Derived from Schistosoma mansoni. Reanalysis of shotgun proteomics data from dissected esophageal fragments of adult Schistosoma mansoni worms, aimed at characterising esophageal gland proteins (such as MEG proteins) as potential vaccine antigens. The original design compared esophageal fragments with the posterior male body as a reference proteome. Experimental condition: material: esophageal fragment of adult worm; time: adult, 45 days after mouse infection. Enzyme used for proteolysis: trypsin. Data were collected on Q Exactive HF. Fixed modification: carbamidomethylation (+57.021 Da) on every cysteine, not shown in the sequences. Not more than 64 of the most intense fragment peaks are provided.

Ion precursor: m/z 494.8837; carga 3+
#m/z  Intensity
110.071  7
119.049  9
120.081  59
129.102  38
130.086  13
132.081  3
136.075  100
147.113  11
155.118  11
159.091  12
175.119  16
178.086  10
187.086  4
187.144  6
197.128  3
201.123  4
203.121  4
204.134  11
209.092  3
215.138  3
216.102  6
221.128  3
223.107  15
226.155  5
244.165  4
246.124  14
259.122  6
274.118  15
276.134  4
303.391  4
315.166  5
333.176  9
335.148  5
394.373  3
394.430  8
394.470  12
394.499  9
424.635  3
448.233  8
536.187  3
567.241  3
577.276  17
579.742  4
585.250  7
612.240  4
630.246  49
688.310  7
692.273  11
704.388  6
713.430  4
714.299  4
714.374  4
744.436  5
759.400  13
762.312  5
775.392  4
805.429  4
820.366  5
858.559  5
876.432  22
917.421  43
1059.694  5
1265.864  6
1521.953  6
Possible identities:
1) YSWEPKDEDEGK 99%
Modifications: none; Elemental formula: C65H91N15O25; Matched intensity: 39%; Bond coverage: 6 of 11; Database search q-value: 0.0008; Protein: Large ribosomal subunit protein uL22 (G4VMA5); Protein positions: 4-15; Observed mass: 1481.629 Da
Interpreted peaks:
  136.075 imm Y
  917.421 y8
  129.102 y1-H2O
  223.107 a2
  130.086 y1-NH3
  159.091 imm W
  204.134 y2
  692.273 y6
  147.113 y1
  333.176 y3
  585.250 internal PKDED
  820.366 y7
  315.166 y3-H2O